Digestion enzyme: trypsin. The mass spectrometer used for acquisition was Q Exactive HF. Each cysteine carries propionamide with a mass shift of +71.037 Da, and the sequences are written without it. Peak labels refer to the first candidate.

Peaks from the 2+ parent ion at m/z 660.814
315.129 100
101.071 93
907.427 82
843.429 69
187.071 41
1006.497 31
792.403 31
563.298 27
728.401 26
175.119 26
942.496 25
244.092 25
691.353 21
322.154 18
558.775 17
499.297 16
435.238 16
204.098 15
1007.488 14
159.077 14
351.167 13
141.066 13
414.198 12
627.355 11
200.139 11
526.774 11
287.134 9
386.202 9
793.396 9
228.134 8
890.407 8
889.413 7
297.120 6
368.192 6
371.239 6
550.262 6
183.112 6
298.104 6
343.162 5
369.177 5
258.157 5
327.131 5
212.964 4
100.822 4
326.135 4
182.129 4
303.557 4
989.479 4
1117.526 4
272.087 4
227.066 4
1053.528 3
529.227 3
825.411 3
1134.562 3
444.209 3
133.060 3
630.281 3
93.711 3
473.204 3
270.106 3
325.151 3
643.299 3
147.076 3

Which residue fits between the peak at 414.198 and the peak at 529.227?
The interval measures 115.029 and matches aspartate (D), residue mass 115.027.

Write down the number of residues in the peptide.
11 amino acid residues.

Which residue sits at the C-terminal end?
R = arginine.

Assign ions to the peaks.
175.119 y1, 322.154 y2, 435.238 y3, 563.298 y4, 691.353 y5, 792.403 y6, 907.427 y7, 1006.497 y8, 1134.562 y9, 187.071 b2, 315.129 b3, 414.198 b4, 529.227 b5, 258.157 y2-64, 371.239 y3-64, 499.297 y4-64, 627.355 y5-64, 728.401 y6-64, 843.429 y7-64, 889.413 y7-18, 890.407 y7-17, 942.496 y8-64, 989.479 y8-17, 1117.526 y9-17, 558.775 y9-18(2+), 297.120 b3-18, 298.104 b3-17, 159.077 a2, 287.134 a3, 386.202 a4, 200.139 internal-QV-28, 228.134 internal-QV, 244.092 internal-DQ, 343.162 internal-DQV, 444.209 internal-QVDT, 101.071 immonium Q

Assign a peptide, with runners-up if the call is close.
{"ADQVDTQQLM(ox)R": "almost certain, 99%"}

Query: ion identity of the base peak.
Peak m/z 315.129 -> b3: the first 3 residues (ADQ), charge 1+.

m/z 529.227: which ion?
The ion at m/z 529.227 is b5, corresponding to the first 5 residues (ADQVD), charge 1+.